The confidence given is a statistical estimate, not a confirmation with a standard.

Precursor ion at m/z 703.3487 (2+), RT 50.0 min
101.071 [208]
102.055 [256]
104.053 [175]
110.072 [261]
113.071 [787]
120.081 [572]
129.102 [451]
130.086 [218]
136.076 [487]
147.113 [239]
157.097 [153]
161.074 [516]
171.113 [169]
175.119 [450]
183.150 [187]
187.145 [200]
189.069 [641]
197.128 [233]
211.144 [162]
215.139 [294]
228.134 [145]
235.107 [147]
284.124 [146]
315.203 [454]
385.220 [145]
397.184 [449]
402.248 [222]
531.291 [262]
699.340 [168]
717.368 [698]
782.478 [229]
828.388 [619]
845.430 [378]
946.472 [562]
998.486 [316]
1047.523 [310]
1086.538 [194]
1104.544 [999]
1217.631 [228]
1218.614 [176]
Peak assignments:
101.071: imm Q
102.055: imm E
104.053: imm M
161.074: a2
171.113: LG internal
175.119: y1
189.069: b2
228.134: NL internal
385.220: y3-NH3
402.248: y3
531.291: y4
717.368: y5
845.430: y6
946.472: y7
1047.523: y8
1086.538: y9-H2O
1104.544: y9
1217.631: y10
Match: GMLGTTQWENLR - almost certain
PTMs: none; Molecular formula: C60H96N18O19S; Calculated monoisotopic mass: 1404.6820 Da; Matched intensity: 49%; Cleavages seen: 9 of 11; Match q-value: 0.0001; Measured neutral mass: 1404.683 Da; Residues the ladder does not order: G1-M2, N10-L11

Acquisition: Digestion was done with trypsin. The peptide ions were fragmented by HCD.